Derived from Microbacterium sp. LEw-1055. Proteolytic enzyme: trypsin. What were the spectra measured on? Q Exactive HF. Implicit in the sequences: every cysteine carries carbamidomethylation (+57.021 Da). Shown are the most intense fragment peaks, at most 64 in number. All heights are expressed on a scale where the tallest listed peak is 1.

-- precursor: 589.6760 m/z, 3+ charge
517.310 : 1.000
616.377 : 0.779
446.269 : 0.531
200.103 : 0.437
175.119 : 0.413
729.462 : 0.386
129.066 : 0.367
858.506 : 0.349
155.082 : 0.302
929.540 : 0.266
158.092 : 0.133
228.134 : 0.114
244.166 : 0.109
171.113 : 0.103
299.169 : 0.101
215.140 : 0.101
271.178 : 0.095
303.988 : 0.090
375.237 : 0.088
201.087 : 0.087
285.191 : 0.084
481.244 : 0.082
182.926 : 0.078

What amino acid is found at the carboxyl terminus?
R, that is, arginine.

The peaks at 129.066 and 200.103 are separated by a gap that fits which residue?
Measured gap 71.037 versus residue mass 71.037: a match to alanine (A).

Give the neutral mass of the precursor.
(m/z − 1.00728) × 3 = 1766.006 Da.

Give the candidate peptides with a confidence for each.
GAALNAVQIAEIVAASLR
Probability: 99%

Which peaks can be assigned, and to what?
129.07 b2, 158.09 y1-NH3, 171.11 int(AV), 175.12 y1, 200.10 b3, 201.09 int(AE), 228.13 int(LN), 271.18 y2-NH3, 299.17 int(ALN), 375.24 y3, 446.27 y4, 481.24 b6-NH3, 517.31 y5, 616.38 y6, 729.46 y7, 858.51 y8, 929.54 y9

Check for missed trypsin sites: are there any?
No site was missed.

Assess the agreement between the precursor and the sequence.
Error in ppm: +0.6 (calculated m/z 589.6756).